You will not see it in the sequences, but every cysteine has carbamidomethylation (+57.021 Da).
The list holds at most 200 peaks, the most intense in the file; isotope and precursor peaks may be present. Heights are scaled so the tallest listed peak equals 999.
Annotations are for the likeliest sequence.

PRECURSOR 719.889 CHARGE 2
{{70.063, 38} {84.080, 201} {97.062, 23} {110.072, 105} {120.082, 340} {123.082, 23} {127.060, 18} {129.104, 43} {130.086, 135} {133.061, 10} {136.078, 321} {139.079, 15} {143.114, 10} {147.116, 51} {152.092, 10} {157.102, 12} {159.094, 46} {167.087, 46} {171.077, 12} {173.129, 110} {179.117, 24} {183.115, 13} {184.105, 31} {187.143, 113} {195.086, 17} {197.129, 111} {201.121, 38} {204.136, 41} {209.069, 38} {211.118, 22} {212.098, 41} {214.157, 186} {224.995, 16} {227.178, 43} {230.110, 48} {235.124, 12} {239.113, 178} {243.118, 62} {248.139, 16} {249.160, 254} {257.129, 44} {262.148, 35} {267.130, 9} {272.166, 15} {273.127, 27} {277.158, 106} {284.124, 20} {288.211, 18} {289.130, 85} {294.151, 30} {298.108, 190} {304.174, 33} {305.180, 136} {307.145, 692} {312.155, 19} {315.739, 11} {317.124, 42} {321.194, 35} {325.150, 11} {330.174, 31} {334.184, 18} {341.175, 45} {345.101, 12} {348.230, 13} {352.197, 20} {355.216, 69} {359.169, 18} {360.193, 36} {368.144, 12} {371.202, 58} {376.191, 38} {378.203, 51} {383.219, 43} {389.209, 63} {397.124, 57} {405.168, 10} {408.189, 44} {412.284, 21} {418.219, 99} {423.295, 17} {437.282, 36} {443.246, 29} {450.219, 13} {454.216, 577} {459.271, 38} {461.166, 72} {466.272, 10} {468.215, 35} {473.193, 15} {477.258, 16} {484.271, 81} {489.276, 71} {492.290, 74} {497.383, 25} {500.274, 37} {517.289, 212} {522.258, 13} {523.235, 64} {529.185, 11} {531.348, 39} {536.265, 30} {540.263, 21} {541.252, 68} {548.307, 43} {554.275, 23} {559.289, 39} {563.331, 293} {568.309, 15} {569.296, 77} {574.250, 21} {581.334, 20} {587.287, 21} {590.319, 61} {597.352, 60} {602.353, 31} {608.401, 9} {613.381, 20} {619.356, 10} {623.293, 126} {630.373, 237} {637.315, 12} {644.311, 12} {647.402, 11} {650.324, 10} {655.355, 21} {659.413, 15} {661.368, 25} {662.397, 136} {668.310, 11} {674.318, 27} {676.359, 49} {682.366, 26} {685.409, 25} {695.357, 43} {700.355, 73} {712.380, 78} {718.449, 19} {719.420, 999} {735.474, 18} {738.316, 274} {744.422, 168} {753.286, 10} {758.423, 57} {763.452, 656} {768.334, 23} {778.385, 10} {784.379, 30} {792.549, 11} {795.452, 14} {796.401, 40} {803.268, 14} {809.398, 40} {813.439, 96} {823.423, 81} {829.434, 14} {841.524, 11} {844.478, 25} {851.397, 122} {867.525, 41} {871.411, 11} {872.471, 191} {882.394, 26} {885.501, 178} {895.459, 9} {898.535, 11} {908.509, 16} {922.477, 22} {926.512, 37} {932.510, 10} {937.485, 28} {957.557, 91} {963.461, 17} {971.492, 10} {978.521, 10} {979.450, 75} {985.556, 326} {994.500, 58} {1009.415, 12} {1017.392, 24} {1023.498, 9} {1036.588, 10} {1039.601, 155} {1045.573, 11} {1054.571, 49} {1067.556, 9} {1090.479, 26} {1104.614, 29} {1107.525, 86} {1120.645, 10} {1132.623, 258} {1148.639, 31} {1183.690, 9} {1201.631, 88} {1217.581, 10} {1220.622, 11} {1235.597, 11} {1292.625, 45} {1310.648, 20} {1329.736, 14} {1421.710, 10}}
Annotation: y2 = 307.15, y3 = 454.22, y5 = 695.36, y6 = 809.40, y7 = 922.48, y9 2+ = 568.31, b2 = 304.17, b3 = 418.22, b4 = 517.29, b5 = 630.37, b6 = 744.42, b7 = 872.47, b8 = 985.56, b9 = 1132.62, y1-H2O = 129.10, y1-NH3 = 130.09, b8-H2O 2+ = 484.27, a7 = 844.48, imm K-NH3 = 84.08, imm F = 120.08
First choice: RFNVLNQIFCK (confidence 99%)
Mods: only the fixed ones | Molecular formula: C65H103N19O16S | Calculated mass: 1437.7551 Da | Explained intensity: 28% | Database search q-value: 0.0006 | Source protein: Ankyrin repeat domain-containing protein 55 (ANKRD55, Q3KP44) | Taxon: Homo sapiens | Observed mass: 1437.763 Da | Order not fixed by the main ion series: R1-F2, C10-K11

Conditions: Species: Homo sapiens. Digest: trypsin. Which fragmentation method? CID.